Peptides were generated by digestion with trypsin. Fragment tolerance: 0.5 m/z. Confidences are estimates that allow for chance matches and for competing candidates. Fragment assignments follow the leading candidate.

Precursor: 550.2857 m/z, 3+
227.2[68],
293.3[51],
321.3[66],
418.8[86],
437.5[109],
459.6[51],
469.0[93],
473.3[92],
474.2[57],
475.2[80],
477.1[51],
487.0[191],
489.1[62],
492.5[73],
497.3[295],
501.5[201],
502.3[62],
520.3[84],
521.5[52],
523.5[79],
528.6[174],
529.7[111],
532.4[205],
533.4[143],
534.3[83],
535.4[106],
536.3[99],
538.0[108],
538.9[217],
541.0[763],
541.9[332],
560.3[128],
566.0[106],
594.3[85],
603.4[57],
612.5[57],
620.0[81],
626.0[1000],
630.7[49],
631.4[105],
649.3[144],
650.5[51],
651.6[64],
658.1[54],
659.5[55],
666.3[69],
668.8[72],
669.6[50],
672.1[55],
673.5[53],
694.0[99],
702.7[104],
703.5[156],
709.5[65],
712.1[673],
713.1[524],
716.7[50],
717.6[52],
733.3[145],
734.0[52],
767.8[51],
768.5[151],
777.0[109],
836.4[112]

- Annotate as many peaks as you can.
  y4 473.3
y5 +S 560.3
y6 +L 673.5
y13 2+ 712.1
y14 2+ +I 768.5
b2 +II 227.2

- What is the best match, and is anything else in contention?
  IIPYSIDSSLSNDPK
Certainty: 0.99

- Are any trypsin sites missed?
  No missed cleavages.

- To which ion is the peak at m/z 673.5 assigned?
  Identity of m/z 673.5: y6 - the last 6 residues (LSNDPK), charge 1+.

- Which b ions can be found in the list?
  b2.

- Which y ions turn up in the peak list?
  y4, y5, y6, y13 and y14.